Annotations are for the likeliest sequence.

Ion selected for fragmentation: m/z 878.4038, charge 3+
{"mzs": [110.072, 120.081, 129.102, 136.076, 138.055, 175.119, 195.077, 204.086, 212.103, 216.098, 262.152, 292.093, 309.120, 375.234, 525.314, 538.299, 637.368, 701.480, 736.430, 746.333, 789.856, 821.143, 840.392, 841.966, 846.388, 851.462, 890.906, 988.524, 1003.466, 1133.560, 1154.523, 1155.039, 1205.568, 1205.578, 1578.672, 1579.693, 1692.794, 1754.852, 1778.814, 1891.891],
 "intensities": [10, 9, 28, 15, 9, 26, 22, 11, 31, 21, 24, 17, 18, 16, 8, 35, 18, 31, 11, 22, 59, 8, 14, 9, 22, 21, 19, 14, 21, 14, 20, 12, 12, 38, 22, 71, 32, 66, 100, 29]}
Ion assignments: 175.119 (y1), 262.152 (y2), 375.234 (y3), 538.299 (y4), 637.368 (y5), 736.430 (y6), 851.462 (y7), 988.524 (y8), 1205.578 (y10), 746.333 (y14 2+), 1578.672 (y15), 789.856 (y15 2+), 846.388 (y16 2+), 1778.814 (y17), 1891.891 (y18), 1003.466 (y19 2+), 1154.523 (y22 2+), 840.392 (y24 3+), 212.103 (b2), 195.077 (b2-NH3), 309.120 (b3-NH3), 216.098 (internal-NT), 110.072 (imm. H), 136.076 (imm. Y)
Likeliest peptide: NPNSNTNLSISGGGDGC(+57.02)HDVVYISR (firm, 99%)
Theoretical neutral mass: 2632.1936 Da
Mass error: -1.5 ppm
Explained intensity: 64%
Bond coverage: 18 of 24
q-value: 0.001
Measured neutral mass: 2632.190 Da

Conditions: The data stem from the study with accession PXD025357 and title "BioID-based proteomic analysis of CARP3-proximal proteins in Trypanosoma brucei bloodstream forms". Sample origin: Trypanosoma brucei. Sample details: material: cells; time: bloodstream form. Digested with trypsin. The mass spectrometer was Q Exactive. Where isotope peaks gave a fragment's charge, it was converted to its singly charged m/z.